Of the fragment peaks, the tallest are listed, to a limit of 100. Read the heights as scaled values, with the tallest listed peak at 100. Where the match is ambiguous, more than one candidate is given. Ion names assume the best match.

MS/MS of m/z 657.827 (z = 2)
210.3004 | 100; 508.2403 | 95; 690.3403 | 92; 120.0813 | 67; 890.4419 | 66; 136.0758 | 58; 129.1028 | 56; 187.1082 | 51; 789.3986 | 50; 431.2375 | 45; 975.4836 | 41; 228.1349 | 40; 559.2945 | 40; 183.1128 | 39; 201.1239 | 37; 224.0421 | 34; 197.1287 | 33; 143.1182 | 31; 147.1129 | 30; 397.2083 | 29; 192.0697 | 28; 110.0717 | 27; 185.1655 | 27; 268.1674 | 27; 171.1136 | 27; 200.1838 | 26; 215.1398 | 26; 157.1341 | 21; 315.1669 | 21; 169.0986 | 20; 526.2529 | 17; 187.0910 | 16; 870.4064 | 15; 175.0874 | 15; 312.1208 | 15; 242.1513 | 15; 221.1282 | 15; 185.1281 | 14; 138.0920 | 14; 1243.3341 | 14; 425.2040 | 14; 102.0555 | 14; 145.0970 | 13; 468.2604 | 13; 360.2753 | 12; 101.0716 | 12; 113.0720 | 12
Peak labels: [(431.2375, "y4"), (559.2945, "y5"), (690.3403, "y6"), (789.3986, "y7"), (890.4419, "y8"), (312.1208, "b3"), (425.2040, "b4"), (526.2529, "b5"), (508.2403, "b5-H2O"), (397.2083, "a4"), (101.0716, "immonium Q"), (102.0555, "immonium E")]
Putative peptide: [-17.0265]-QEALTVMQAANR, probability 0.99
Chemical formula: C54H91N17O19S
Monoisotopic mass: 1313.6398 Da
Cleavages seen: 6 of 11
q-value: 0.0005
Protein: ATP-dependent helicase/deoxyribonuclease subunit B (addB, P23477)
Protein's organism: Bacillus subtilis

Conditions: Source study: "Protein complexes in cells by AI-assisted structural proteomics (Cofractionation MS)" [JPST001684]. The sample material stems from Bacillus subtilis subsp. subtilis str. 168. The sample: strain: 168. Cleavage enzyme: trypsin. Which instrument? Q Exactive.